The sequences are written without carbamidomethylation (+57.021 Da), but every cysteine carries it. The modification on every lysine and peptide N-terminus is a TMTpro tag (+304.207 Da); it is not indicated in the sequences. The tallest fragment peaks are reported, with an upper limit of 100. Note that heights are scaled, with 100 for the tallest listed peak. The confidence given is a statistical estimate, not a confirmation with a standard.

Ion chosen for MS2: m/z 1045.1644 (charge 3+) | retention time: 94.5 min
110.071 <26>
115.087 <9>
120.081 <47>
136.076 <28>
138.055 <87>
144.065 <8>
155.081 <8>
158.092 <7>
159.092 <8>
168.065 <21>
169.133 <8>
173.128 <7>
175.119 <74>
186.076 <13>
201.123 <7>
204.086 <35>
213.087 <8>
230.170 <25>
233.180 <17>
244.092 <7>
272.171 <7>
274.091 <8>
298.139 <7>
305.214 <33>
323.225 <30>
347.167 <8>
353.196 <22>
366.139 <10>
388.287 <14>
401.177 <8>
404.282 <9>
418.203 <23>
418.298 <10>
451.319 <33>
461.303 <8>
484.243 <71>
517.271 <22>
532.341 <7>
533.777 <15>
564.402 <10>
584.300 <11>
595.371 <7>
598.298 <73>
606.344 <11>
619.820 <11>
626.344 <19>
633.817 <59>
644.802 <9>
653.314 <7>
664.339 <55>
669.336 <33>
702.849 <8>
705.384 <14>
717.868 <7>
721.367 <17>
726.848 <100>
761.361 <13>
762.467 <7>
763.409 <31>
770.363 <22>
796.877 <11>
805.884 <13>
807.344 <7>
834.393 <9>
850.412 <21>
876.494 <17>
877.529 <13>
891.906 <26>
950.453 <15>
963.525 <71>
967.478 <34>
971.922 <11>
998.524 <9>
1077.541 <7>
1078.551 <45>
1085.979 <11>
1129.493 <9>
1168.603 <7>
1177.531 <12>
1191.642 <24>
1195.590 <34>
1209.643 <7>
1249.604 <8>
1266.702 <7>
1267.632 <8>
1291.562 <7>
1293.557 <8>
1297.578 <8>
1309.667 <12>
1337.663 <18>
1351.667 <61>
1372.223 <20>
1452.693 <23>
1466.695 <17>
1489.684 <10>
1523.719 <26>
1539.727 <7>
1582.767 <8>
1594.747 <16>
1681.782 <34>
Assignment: REDFDVEAADSAGN[Deamidated]CLDSLVFVAGDR
Estimated confidence: firm
Modifications: deamidation on N14 | Chemical formula: C126[13C]7H206N34[15N]2O49S | Calculated mass: 3132.4631 Da | Error: +2.6 ppm | Share of listed intensity explained: 65% | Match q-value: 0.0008 | Protein: Complement C1s subcomponent (C1S, P09871) | Measured neutral mass: 3132.471 Da | Residues whose order the peaks leave open: R1-D3, F4-D5, G24-D25
Peak assignments: 726.848 b10++ | 175.119 y1 | 598.298 b7++ | 484.243 b5++ | 963.525 y9 | 1351.667 y12 | 633.817 b8++ | 664.339 y6 | 120.081 F immonium | 1078.551 y10 | 967.478 b5 | 1195.590 b7 | 1681.782 y16 | 669.336 b9++ | 305.214 intact tag | 763.409 y7 | 1523.719 y14 | 891.906 b14++ | 1191.642 y11 | 1452.693 b10 | 418.203 y4 | 353.196 b3++ | 517.271 y5 | 770.363 b11++ | 1337.663 b9 | 1466.695 y13 | 876.494 y8 | 1594.747 y15 | 533.777 b6++ | 950.453 b5-NH3 | 705.384 b3 | 761.361 b11-H2O++ | 805.884 b12++ | 1309.667 a9 | 1177.531 b19-NH3++ | 796.877 b12-H2O++ | 1085.979 b17++ | 971.922 b15++ | 834.393 b13++ | 1129.493 b18++ | 347.167 y3 | 401.177 y4-NH3 | 1249.604 b8-NH3 | 158.092 y1-NH3 | 244.092 AGN[Deamidated] internal | 1539.727 b11 | 201.123 SL internal | 173.128 SL-CO internal

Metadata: The specimen is from Homo sapiens. Digestion protease: trypsin. How were the spectra acquired? On Orbitrap Exploris 480, using HCD.